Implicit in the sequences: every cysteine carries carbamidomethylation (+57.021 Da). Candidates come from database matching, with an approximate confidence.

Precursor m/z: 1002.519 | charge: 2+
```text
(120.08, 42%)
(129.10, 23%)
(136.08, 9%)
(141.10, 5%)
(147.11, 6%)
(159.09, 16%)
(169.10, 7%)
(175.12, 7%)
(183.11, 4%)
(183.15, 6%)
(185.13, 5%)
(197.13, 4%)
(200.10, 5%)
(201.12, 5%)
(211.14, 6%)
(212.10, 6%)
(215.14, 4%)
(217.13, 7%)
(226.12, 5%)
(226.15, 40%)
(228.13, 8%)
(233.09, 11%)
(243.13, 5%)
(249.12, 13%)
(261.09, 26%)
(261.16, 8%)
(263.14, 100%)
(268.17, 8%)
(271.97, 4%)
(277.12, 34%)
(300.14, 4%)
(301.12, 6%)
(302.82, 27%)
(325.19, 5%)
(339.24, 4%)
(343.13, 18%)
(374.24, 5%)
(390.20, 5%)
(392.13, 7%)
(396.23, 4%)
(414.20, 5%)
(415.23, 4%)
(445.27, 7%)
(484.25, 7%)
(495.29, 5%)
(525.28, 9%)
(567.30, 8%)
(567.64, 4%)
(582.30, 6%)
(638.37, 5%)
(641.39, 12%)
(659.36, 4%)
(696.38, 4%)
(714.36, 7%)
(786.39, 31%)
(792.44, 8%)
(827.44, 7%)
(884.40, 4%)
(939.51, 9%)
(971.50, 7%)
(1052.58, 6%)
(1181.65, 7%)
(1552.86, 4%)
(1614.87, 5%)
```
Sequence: FELPKPAMGPLFLADNPF
Probability correct: 90%
Not ruled out: none
Elemental formula: C97H142N20O24S; Intensity explained: 38%; Cleavages seen: 5 of 17; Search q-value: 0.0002; Species: Proteus mirabilis; Observed mass: 2003.023 Da
Peaks accounted for: 263.14: y2; 1614.87: y15; 277.12: b2; 390.20: b3; 971.50: b9; 1181.65: b11; 249.12: a2; 268.17: internal GPL; 300.14: internal PAM; 301.12: internal ADN; 339.24: internal LPK; 374.24: internal LFL; 414.20: internal LADN; 415.23: internal GPLF; 567.30: internal PAMGPL; 120.08: Imm-F

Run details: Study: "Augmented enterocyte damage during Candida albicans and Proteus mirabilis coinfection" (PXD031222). Organisms in this study: Candida albicans and Proteus mirabilis HI4320. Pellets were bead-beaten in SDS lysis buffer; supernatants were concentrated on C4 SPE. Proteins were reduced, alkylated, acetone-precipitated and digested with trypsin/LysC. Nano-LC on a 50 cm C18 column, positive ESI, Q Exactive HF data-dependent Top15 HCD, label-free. Experimental condition: strain: HI4320; medium: KBM cell culture medium; treatment: none (unconditioned medium); time: 5 h. Proteins were cut into peptides with trypsin. What were the spectra measured on? Q Exactive HF.